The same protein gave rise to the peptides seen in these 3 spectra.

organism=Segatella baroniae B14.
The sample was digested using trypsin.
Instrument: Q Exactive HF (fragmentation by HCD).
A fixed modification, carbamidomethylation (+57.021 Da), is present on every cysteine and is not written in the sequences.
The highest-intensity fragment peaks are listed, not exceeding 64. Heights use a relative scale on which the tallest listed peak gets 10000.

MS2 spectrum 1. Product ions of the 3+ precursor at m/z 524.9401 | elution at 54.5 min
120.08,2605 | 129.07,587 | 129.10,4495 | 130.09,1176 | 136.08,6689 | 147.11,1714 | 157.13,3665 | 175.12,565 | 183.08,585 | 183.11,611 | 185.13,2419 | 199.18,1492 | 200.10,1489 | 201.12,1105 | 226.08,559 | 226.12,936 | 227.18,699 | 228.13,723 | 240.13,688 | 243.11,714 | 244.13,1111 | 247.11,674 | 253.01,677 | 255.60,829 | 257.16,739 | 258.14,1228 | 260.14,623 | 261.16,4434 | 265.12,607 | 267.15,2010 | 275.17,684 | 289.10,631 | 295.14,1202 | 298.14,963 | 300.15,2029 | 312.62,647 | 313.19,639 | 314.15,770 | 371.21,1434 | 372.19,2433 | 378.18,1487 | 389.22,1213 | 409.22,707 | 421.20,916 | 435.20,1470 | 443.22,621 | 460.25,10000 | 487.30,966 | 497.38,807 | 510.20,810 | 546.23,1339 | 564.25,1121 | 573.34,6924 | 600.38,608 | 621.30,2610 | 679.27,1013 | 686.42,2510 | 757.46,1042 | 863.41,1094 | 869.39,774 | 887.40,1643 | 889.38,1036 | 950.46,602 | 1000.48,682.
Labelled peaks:
y1 +K	147.11
y2 +N	261.16
y4 +AQ	460.25
y5 +I	573.34
y6 +L	686.42
y7 +A	757.46
b2 +MK	260.14
b7	887.40
b8 +L	1000.48
y1-H2O	129.10
y1-NH3	130.09
y2-NH3	244.13
y3-H2O	371.21
y3-NH3	372.19
y4-NH3	443.22
b7-H2O	869.39
b7-H2O²⁺	435.20
int(AL-CO)	157.13
int(AL)	185.13
int(LI-CO)	199.18
int(AQ)	200.10
int(LI)	227.18
int(KE-H2O)	240.13
int(QN)	243.11
int(YT-H2O)	247.11
int(KE)	258.14
int(YT)	265.12
int(IAQ)	313.19
int(AQN)	314.15
Y immonium	136.08
Interpretation: MKEYYTALIAQNK [0.99]

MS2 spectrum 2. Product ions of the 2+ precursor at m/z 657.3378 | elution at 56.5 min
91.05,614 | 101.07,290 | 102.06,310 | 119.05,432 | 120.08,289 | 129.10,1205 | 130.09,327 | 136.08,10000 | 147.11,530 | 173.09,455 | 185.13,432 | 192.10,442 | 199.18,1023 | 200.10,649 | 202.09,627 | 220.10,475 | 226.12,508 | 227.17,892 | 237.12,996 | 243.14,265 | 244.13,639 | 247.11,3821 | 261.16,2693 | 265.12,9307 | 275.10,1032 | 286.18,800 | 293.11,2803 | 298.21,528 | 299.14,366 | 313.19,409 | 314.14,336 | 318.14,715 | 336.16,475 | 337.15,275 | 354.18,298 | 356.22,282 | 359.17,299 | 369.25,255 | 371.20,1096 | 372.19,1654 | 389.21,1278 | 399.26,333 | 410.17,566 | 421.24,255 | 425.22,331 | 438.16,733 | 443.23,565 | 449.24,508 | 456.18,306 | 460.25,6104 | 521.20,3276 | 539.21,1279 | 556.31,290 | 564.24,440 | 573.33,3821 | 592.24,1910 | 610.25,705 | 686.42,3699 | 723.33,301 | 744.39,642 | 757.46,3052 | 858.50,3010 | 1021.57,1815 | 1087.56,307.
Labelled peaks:
y1 +K	147.11
y2 +N	261.16
y3 +Q	389.21
y4 +A	460.25
y5 +I	573.33
y6 +L	686.42
y7 +A	757.46
y8 +T	858.50
y9 +Y	1021.57
b2 +EY	293.11
b3 +Y	456.18
y1-H2O	129.10
y1-NH3	130.09
y2-NH3	244.13
y3-H2O	371.20
y3-NH3	372.19
y4-NH3	443.23
y5-NH3	556.31
y8-NH3²⁺	421.24
b2-H2O	275.10
b3-H2O	438.16
b4-H2O	539.21
b5-H2O	610.25
b6-H2O	723.33
a1	102.06
a2	265.12
int(TA)	173.09
int(AL)	185.13
int(LI-CO)	199.18
int(AQ)	200.10
int(LI)	227.17
int(TAL)	286.18
int(ALI)	298.21
int(IAQ)	313.19
int(AQN)	314.14
int(YTA-H2O)	318.14
int(YTA)	336.16
int(ALIA)	369.25
int(TALI)	399.26
int(YTAL)	449.24
Q immonium	101.07
Y immonium	136.08
Interpretation: EYYTALIAQNK [0.99]

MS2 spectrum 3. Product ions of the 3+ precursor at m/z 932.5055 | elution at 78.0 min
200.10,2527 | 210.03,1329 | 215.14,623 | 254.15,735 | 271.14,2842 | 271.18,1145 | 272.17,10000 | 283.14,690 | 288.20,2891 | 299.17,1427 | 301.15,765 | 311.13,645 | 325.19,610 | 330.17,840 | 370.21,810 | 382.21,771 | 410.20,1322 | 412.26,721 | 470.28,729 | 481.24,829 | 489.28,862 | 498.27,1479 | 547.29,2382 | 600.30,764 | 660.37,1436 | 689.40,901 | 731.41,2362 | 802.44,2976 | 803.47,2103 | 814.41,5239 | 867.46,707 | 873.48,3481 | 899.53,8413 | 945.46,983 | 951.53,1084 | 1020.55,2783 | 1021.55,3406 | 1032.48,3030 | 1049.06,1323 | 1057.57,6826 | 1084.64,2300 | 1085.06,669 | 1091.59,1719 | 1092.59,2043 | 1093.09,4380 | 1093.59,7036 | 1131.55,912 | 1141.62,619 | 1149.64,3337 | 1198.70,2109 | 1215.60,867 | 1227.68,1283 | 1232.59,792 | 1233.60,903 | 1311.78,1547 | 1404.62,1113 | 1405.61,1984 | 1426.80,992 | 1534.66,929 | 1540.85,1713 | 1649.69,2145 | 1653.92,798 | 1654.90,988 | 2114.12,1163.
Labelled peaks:
y2 +LR	288.20
y4 +SN	489.28
y8	899.53
y10 +GK	1084.64
y11 +N	1198.70
y12 +I	1311.78
y13 +D	1426.80
y14 +N	1540.85
y15 +L	1653.92
y17²⁺ +FT	951.53
y19 +PD	2114.12
y19²⁺	1057.57
y20²⁺ +A	1093.09
y21²⁺ +I	1149.64
y23²⁺ +GV	1227.68
b2 +AQ	200.10
b3 +A	271.14
b6 +AGV	498.27
y2-NH3	271.18
y19-NH3²⁺	1049.06
b6-NH3	481.24
a6	470.28
int(AAGV)	299.17
y20²⁺ M+1	1093.59
Interpretation: AQAAGVIAPDFTLNDINGKPLSLSNLR [0.99]

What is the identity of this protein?
Putative alkyl hydroperoxide reductase/ Thiol specific antioxidant/ Mal allergen (PBR_1814, D8DUR3).

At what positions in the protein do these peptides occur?
MKEYYTALIAQNK (181-193), EYYTALIAQNK (183-193), AQAAGVIAPDFTLNDINGKPLSLSNLR (209-235).

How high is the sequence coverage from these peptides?
covered=40; length=349 residues; coverage=11%